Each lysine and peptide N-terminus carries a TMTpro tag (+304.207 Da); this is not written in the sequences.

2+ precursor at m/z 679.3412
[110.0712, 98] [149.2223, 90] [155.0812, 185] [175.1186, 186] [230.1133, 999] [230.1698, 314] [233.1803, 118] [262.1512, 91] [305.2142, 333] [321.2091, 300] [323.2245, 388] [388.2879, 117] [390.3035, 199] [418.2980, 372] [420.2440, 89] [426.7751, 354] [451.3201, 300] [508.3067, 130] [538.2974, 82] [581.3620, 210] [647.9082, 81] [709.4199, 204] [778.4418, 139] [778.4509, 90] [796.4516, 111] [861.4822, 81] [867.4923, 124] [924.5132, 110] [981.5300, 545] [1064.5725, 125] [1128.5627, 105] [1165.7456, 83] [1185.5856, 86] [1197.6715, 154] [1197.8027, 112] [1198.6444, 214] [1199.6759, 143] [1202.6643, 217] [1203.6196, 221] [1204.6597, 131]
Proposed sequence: LYQSAGGM[Oxidation]PGG
Match probability: 99%
Other candidates: none
Modified residues: oxidation on M8; Molecular formula: C52[13C]7H93N13[15N]2O19S; Monoisotopic mass: 1356.6668 Da; Precursor error: +0.7 ppm; Bonds covered: 8 of 10; Protein: Heat shock cognate 71 kDa protein (Hspa8, P63017); Location: 610-620; Protein's organism: Mus musculus; Measured neutral mass: 1356.668 Da
Assigned peaks:
[110.0712, 98] [?] [149.2223, 90] [?] [155.0812, 185] [?] [175.1186, 186] [?] [230.1133, 999] [y3] [230.1698, 314] [?] [233.1803, 118] [?] [262.1512, 91] [?] [305.2142, 333] [tag ion] [321.2091, 300] [?] [323.2245, 388] [?] [388.2879, 117] [?] [390.3035, 199] [a1] [418.2980, 372] [b1] [420.2440, 89] [?] [426.7751, 354] [?] [451.3201, 300] [?] [508.3067, 130] [?] [538.2974, 82] [?] [581.3620, 210] [b2] [647.9082, 81] [?] [709.4199, 204] [b3] [778.4418, 139] [b4-H2O] [778.4509, 90] [?] [796.4516, 111] [b4] [861.4822, 81] [?] [867.4923, 124] [b5] [924.5132, 110] [b6] [981.5300, 545] [b7] [1064.5725, 125] [b8-CH4SO] [1128.5627, 105] [b8] [1165.7456, 83] [?] [1185.5856, 86] [?] [1197.6715, 154] [?] [1197.8027, 112] [?] [1198.6444, 214] [?] [1199.6759, 143] [?] [1202.6643, 217] [?] [1203.6196, 221] [?] [1204.6597, 131] [?]

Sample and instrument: The sample analysed here came from Mus musculus. Experimental condition: strain: C57BL/6J; genotype: wild type; mixed in run: ages 6, 15, 24 and 30 months. The peptides result from digestion with trypsin. MS used: Orbitrap Fusion Lumos.